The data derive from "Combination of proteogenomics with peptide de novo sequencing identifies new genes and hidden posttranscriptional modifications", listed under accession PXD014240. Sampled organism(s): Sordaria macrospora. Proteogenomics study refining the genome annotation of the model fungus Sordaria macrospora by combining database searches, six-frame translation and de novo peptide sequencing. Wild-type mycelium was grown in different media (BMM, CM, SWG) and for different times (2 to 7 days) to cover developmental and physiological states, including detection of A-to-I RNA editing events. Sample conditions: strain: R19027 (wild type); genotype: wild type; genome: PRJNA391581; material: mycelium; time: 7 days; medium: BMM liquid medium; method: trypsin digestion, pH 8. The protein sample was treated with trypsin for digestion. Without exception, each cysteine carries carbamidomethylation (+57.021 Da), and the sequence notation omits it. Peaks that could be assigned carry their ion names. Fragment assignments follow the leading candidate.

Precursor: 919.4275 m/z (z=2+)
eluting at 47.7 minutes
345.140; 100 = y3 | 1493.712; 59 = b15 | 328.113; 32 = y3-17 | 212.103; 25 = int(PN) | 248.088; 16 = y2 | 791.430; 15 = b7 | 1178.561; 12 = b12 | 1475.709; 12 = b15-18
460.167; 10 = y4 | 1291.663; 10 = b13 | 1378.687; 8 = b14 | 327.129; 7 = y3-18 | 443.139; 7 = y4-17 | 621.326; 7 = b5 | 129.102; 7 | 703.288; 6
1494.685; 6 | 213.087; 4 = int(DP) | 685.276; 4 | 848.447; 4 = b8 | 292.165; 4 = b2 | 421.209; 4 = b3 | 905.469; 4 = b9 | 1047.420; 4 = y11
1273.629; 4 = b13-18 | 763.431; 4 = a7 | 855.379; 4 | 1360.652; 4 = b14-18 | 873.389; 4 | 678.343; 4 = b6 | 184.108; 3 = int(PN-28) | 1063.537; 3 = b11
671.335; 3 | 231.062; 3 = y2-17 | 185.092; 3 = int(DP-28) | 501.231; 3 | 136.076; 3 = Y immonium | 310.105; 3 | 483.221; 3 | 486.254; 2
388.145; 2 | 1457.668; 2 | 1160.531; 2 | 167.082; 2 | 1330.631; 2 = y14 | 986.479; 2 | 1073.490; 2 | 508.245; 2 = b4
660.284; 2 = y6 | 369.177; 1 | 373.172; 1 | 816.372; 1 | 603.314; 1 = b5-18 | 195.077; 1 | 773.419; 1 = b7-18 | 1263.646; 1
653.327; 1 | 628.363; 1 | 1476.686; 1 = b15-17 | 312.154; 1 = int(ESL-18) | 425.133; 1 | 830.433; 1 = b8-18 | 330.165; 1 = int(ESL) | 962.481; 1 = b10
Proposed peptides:
1. YKESLGLGGGTDLSDPND (98%)
Modifications: none
Error: +1.5 ppm
Cleavages seen: 15 of 17
From protein: Rho GDP-dissociation inhibitor (SMACR_04679, A0A8S8ZS16)
Protein positions: 42-59
Organism: Sordaria macrospora